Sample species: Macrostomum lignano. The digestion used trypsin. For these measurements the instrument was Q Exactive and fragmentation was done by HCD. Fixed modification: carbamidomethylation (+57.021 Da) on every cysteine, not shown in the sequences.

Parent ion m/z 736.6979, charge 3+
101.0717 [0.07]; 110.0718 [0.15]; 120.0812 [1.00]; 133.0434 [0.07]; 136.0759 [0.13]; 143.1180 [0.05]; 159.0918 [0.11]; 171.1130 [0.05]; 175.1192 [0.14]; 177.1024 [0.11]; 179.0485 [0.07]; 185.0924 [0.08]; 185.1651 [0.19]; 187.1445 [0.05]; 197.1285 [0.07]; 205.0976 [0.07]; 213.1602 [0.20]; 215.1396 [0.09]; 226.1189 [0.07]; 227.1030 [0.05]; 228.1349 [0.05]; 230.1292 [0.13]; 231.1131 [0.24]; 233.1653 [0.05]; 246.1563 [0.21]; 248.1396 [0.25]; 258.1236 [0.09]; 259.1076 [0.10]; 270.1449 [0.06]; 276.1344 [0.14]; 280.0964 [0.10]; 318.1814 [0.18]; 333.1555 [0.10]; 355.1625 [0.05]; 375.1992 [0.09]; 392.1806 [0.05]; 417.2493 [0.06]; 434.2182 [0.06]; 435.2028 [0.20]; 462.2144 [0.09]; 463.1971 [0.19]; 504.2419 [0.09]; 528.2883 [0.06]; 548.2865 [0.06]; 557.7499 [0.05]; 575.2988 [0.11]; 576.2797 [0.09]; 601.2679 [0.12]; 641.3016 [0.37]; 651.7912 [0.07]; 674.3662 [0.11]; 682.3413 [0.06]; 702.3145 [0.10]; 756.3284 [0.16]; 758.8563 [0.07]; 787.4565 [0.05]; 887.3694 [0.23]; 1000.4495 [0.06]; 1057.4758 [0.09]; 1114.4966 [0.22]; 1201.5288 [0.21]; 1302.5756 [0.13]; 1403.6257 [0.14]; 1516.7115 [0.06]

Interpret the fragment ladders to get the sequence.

Precursor m/z = 736.6979, charge = 3+, neutral mass = 2207.072 Da.

y ladder as read from the C-terminus, with water plus a proton (19.018) as the base:
y1 175.1192: +156.1014 = R
y2 246.1563: +71.0371 = A
y3 375.1992: +129.0429 = E
y4 504.2419: +129.0427 = E
y5 641.3016: +137.0597 = H
y6 756.3284: +115.0268 = D
y7 887.3694: +131.0410 = M
y8 1000.4495: +113.0801 = L/I
y9 1057.4758: +57.0263 = G
y10 1114.4966: +57.0208 = G
y11 1201.5288: +87.0322 = S
y12 1302.5756: +101.0468 = T
y13 1403.6257: +101.0501 = T
y14 1516.7115: +113.0858 = L/I
Subtracting the last y ion from MH+: 691.37 = a gap that this step does not resolve

b ions: N-terminus first, starting mass one proton (1.007):
b2 276.1344: +275.1271 = a mass that would fit F + Q, or K + M(+15.99)
b3 333.1555: +57.0211 = G

From b 333.1555, y 1516.7115 and the neutral mass: 359.22 = a gap that this step does not resolve

Reading, N- to C-terminus: [gap 275.1271]G[gap 359.22]LTTSGGLMDHEEAR (unresolved stretches are given as masses). L stands for leucine or isoleucine, which have the same mass.

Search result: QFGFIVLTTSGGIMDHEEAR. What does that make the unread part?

The gap of 275.1271 is QF, calculated 275.127.
The gap of 359.22 is FIV, calculated 359.221.
Total: 2207.068 Da calculated, 2207.072 Da from the precursor.

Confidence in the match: 0.99
Explained peaks: a1 101.0717 | imm H 110.0718 | imm F 120.0812 | int(GI-CO) 143.1180 | int(GI) 171.1130 | y1 175.1192 | int(FG-CO) 177.1024 | int(IV-CO) 185.1651 | int(LT-CO) 187.1445 | int(LT-H2O) 197.1285 | int(FG) 205.0976 | int(IV) 213.1602 | int(LT) 215.1396 | int(GGI) 228.1349 | y2 246.1563 | a2 248.1396 | b2-H2O 258.1236 | b2-NH3 259.1076 | b2 276.1344 | int(GFI) 318.1814 | b3 333.1555 | y3 375.1992 | int(GFIV) 417.2493 | b4-H2O 462.2144 | b4-NH3 463.1971 | y4 504.2419 | y10^2 557.7499 | b5-H2O 575.2988 | b5-NH3 576.2797 | y11^2 601.2679 | y5 641.3016 | y12^2 651.7912 | b6-H2O 674.3662 | y13^2 702.3145 | y6 756.3284 | y14^2 758.8563 | b7-H2O 787.4565 | y7 887.3694 | y8 1000.4495 | y9 1057.4758 | y10 1114.4966 | y11 1201.5288 | y12 1302.5756 | y13 1403.6257 | y14 1516.7115